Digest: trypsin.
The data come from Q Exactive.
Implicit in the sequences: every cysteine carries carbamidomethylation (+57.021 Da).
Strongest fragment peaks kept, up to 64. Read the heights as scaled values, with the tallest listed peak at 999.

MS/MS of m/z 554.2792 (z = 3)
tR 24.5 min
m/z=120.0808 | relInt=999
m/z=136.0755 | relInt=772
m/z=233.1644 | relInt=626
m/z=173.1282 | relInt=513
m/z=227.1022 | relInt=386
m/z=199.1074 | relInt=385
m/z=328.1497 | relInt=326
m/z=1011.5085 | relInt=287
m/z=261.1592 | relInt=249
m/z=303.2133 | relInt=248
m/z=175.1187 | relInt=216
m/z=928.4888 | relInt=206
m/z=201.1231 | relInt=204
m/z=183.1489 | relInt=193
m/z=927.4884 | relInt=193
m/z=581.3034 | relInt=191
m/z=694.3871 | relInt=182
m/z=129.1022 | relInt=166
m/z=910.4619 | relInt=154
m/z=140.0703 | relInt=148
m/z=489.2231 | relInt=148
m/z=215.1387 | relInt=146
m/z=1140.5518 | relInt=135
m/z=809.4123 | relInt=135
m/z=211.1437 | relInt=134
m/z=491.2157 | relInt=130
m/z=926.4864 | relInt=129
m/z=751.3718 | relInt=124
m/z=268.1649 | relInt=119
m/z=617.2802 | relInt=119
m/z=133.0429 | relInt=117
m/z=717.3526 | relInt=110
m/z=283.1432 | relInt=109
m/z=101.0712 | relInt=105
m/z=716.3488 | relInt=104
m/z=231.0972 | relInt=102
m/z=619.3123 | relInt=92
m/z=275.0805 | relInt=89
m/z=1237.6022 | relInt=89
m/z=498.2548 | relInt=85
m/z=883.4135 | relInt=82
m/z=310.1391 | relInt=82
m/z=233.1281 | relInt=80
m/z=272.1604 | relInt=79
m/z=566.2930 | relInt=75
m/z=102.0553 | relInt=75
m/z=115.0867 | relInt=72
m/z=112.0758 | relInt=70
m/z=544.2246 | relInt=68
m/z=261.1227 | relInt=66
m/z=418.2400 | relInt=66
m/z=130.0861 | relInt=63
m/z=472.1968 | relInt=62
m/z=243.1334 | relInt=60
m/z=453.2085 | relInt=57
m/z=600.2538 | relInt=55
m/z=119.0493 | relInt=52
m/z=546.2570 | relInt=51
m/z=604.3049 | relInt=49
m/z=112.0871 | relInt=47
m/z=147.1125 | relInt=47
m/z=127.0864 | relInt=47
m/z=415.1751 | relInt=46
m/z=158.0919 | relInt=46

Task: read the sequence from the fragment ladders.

Precursor neutral mass is 1659.816 Da (m/z 554.2792, charge state 3+).

The y ladder begins at 19.018 (water plus a proton) and is read from the C-terminus:
y1 147.1125: +128.0947 = K
y2 303.2133: +156.1008 = R
y3 418.2400: +115.0267 = D
y4 581.3034: +163.0634 = Y
y5 694.3871: +113.0837 = L/I
y6 809.4123: +115.0252 = D
y7 910.4619: +101.0496 = T
y8 1011.5085: +101.0466 = T
y9 1140.5518: +129.0433 = E
y10 1237.6022: +97.0504 = P
MH+ exceeds the last y ion by 423.22, corresponding to a gap (residues unknown)

b series, N-terminal end first, starting from the mass of a proton (1.007):
b2 261.1592: +260.1519 = a gap that may be F + L/I (this step gives no order)
b(n) 751.3718: +490.2126 = a gap (residues unknown)

b 261.1592 plus y 1237.6022 differs from the neutral mass plus two protons by 163.07 = Y

Sequence with mass gaps: (260.1519 Da)YPETTDLYDRK. L is written for L/I.

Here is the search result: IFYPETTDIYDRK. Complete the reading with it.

IF accounts for the 260.1519 gap (calc. 260.152).
The peptide's calculated mass is 1659.814 Da.

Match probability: 99%
Peak identities:
immonium F	120.0808
immonium Y	136.0755
a2	233.1644
int. PE	227.1022
int. PE-CO	199.1074
int. PET	328.1497
y8	1011.5085
b2	261.1592
y2	303.2133
y4	581.3034
y5	694.3871
y1-H2O	129.1022
y7	910.4619
y9	1140.5518
y6	809.4123
int. YPET	491.2157
b6	751.3718
int. ET	231.0972
y10	1237.6022
int. PET-H2O	310.1391
int. YP-CO	233.1281
immonium E	102.0553
int. PETTD	544.2246
int. YP	261.1227
y3	418.2400
y1-NH3	130.0861
immonium R-NH3	112.0871
y1	147.1125